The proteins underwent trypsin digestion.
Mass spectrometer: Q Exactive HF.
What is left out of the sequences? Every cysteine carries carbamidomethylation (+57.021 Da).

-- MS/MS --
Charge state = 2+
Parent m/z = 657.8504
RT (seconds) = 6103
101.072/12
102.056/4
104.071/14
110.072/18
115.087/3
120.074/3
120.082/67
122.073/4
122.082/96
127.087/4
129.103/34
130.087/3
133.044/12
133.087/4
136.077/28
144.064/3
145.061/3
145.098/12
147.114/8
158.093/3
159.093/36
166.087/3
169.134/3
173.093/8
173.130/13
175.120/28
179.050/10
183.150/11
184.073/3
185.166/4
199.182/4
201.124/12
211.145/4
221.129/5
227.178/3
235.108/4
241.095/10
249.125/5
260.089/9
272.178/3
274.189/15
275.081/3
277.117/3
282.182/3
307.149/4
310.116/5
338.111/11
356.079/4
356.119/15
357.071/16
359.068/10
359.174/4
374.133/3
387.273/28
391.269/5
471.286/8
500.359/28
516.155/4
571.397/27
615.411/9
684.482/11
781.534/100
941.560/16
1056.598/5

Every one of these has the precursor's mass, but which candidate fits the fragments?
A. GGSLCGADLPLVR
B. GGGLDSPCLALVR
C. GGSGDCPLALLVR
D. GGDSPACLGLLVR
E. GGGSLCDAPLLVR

The answer is C, GGSGDCPLALLVR. Match counts for b and y ions: 3 for A, 4 for B, 12 for C, 4 for D and 5 for E.

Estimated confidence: 99%
Annotation: immonium C(cam) = 133.04, y1-NH3 = 158.09, y1 = 175.12, b3-H2O = 184.07, b4-H2O = 241.10, int(SGD) = 260.09, y2 = 274.19, int(PLA) = 282.18, b5-H2O = 356.12, b5 = 374.13, y3 = 387.27, y7++ = 391.27, y8++ = 471.29, y4 = 500.36, b6-H2O = 516.16, y5 = 571.40, y6 = 684.48, y7 = 781.53, y8 = 941.56, y9 = 1056.60